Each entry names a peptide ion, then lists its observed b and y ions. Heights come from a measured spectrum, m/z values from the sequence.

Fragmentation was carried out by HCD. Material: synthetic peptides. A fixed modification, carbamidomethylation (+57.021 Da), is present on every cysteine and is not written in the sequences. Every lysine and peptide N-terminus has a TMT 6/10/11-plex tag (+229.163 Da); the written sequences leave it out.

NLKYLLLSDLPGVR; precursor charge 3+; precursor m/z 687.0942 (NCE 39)
175.119	34	y1+
271.176	4	y5++
274.187	1	y2+
331.209	2	y3+
344.213	14	b1+
407.781	27	b3++
428.262	20	y4+
457.297	6	b2+
489.313	42	b4++
541.346	100	y5+
545.855	67	b5++
602.397	52	b6++
656.373	5	y6+
658.939	22	b7++
702.455	7	b8++
743.405	14	y7+
759.968	75	b9++
801.993	3	y12++
814.555	1	b3+
816.510	10	b10++
856.489	13	y8+
858.535	4	y13++
893.548	3	b12++
943.082	4	b13++
969.573	10	y9+
1082.657	4	y10+
1090.703	1	b5+
1245.720	3	y11+

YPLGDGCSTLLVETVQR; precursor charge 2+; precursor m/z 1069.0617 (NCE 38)
175.119	22	y1+
303.178	7	y2+
393.234	100	b1+
402.246	6	y3+
490.286	9	b2+
503.294	27	y4+
603.370	11	b3+
632.336	11	y5+
660.392	5	b4+
731.405	15	y6+
775.419	26	b5+
832.440	6	b6+
844.489	17	y7+
872.949	5	y16++
957.573	11	y8+
1058.620	9	y9+
1145.652	7	y10+
1180.551	6	b9+
1293.635	5	b10+
1305.683	3	y11+
1362.705	31	y12+
1406.719	4	b11+
1477.732	3	y13+
1534.753	9	y14+
1744.890	9	y16+

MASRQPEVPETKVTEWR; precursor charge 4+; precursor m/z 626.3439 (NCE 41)
175.119	64	y1+
338.194	42	b4++
361.198	100	y2+
402.223	14	b5++
432.248	22	b2+
450.750	3	b6++
490.241	3	y3+
515.271	50	b7++
519.280	18	b3+
524.311	2	y6++
564.805	22	b8++
574.835	17	y7++
591.289	12	y4+
605.006	15	b12+++
613.332	2	b9++
638.029	5	b13+++
639.356	8	y8++
671.712	8	b14+++
675.381	14	b4+
677.853	11	b10++
687.883	51	y9++
690.357	11	y5+
714.726	17	b15+++
728.377	7	b11++
737.417	20	y10++
776.752	10	b16+++
801.938	3	y11++
803.440	3	b5+
850.464	17	y12++
907.006	3	b12++
914.494	4	y13++
992.544	6	y14++
1029.535	9	b7+
1128.603	6	b8+
1374.758	9	y9+